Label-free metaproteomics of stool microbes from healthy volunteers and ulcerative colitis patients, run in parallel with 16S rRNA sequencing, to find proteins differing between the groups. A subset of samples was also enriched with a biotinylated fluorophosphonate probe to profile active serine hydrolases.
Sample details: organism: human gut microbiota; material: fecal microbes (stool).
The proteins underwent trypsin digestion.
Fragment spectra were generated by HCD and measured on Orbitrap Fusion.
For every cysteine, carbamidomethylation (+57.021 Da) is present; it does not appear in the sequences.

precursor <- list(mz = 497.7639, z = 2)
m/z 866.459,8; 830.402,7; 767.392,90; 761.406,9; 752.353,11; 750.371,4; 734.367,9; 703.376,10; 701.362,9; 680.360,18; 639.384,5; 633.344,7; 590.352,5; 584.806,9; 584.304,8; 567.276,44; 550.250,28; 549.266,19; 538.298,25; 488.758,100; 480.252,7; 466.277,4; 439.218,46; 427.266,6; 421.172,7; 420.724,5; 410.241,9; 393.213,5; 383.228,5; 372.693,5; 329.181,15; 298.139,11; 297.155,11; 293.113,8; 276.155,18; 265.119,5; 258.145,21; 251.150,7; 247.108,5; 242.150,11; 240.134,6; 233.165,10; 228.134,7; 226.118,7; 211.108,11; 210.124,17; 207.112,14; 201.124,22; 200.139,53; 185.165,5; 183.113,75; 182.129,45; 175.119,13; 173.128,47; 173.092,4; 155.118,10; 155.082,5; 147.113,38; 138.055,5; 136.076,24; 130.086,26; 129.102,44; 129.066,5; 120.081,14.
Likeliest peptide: QVSLQYEK [0.99]
PTMs: none | Calculated mass: 993.5131 Da | Backbone bonds with an ion: 7 of 7 | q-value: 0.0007 | Residues the ladder does not order: none
Annotated peaks:
147.113 y1
276.155 y2
439.218 y3
567.276 y4
680.360 y5
767.392 y6
866.459 y7
228.134 b2
129.102 y1-H2O
130.086 y1-NH3
258.145 y2-H2O
549.266 y4-H2O
550.250 y4-NH3
750.371 y6-NH3
210.124 b2-H2O
211.108 b2-NH3
297.155 b3-H2O
298.139 b3-NH3
410.241 b4-H2O
538.298 b5-H2O
701.362 b6-H2O
830.402 b7-H2O
200.139 a2
488.758 p-H2O++
173.128 int(SL-CO)
183.113 int(SL-H2O)
201.124 int(SL)
242.150 int(LQ)
265.119 int(YE-CO)
293.113 int(YE)
329.181 int(SLQ)
421.172 int(QYE)
136.076 immonium Y